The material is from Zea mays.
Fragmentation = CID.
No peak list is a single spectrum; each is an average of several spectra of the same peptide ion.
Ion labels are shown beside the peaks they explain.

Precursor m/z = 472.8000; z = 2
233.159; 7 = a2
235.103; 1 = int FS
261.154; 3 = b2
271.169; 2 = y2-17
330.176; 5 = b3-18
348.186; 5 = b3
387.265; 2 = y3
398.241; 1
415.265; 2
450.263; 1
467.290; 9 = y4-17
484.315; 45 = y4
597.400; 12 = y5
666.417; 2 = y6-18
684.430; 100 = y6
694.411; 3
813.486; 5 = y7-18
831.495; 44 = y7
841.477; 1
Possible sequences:
* IFSLPVLR	very high
Calculated monoisotopic mass: 943.5855 Da
Residues whose order the peaks leave open: V6-R8